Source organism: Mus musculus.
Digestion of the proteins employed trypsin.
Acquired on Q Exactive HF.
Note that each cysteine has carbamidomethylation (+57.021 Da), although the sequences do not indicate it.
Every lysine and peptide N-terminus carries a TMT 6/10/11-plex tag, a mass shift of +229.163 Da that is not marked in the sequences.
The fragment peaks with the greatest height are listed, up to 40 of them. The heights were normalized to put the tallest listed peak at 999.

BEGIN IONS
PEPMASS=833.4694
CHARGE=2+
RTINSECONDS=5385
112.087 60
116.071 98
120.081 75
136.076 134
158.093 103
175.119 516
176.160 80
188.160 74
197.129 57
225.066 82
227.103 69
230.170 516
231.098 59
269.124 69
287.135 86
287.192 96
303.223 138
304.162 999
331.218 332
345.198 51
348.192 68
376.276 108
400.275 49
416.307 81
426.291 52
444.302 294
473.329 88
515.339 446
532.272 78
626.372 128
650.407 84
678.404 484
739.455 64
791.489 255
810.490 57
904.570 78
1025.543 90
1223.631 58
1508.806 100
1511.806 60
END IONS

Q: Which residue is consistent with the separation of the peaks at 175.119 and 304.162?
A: The residue mass of glutamate (E) is 129.043, which matches the gap of 129.043.

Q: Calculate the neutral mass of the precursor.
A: Neutral mass: 1664.924 Da; formula: (m/z − 1.00728) × 2.

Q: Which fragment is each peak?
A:
304.162,y2
175.119,y1
230.170,cleaved tag
678.404,b4
515.339,b3
331.218,b1
444.302,b2
791.489,b5
303.223,a1
136.076,imm(Y)
158.093,y1-NH3
287.135,y2-NH3
650.407,a4
416.307,a2
904.570,b6
532.272,y4
348.192,int(LAY)
112.087,imm(R-NH3)
231.098,int(TE)
426.291,b2-H2O

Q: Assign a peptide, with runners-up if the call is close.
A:
1. TLAYIITELDER (confidence 0.99)

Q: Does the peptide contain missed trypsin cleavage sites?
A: No site was missed.